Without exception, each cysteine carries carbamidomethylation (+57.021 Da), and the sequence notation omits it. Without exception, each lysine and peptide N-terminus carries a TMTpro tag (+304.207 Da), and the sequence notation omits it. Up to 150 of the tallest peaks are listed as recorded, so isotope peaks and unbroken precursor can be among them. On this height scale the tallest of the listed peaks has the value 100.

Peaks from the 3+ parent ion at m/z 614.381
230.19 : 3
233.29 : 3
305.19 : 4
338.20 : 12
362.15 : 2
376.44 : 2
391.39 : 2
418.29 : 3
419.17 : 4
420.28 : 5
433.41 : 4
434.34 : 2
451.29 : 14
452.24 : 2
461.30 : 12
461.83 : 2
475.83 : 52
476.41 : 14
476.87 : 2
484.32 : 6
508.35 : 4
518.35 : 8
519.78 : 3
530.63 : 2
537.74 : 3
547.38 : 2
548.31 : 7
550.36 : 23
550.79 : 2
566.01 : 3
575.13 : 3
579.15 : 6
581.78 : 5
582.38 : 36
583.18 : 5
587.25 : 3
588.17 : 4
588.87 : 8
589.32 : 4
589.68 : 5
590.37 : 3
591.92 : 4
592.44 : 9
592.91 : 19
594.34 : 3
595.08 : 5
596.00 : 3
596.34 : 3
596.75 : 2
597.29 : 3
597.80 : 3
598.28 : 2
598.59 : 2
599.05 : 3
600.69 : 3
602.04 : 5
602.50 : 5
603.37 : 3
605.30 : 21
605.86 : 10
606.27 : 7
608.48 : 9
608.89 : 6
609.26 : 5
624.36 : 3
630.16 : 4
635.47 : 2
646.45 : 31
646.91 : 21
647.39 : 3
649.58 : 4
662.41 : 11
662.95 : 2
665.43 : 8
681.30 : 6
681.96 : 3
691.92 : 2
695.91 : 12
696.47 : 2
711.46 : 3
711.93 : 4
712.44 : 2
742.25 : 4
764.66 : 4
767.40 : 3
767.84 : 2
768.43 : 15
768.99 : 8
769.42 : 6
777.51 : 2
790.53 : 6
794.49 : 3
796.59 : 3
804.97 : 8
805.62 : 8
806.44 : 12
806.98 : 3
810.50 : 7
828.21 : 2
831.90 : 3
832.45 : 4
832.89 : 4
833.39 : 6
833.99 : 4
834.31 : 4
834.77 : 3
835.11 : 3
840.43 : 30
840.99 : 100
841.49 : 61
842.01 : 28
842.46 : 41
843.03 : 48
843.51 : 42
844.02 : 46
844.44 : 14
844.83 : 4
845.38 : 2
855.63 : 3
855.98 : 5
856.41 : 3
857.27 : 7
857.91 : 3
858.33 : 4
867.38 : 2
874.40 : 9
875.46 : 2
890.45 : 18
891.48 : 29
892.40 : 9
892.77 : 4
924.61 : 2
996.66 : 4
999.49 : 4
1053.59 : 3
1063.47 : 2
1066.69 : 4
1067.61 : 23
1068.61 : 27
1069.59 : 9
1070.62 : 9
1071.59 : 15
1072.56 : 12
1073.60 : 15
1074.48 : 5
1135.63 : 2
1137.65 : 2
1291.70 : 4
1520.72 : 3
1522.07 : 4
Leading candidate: NVKPEDVK 0.90
Modified residues: only the fixed ones | Bonds covered: 7 of 7 | From protein: Mitochondrial-processing peptidase subunit alpha (PMPCA, Q10713)
Explained peaks:
475.83	b3++
646.45	b6++
891.48	y5
550.36	y2
451.29	y1
695.91	b7++
662.41	y6++
892.40	y5 isotope
874.40	y5-NH3
608.48	parent-H2O+++
665.43	y3
518.35	b2
1291.70	b6
419.17	b1
794.49	y4
875.46	y5-NH3 isotope
452.24	y1 isotope

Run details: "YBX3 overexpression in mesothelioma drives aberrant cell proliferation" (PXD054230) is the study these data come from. The sample is from Homo sapiens. Proteins were proteolysed with trypsin. Spectra were acquired by CID fragmentation; the instrument was Orbitrap Fusion Lumos. The fragment scans are low resolution (about ±0.5 m/z).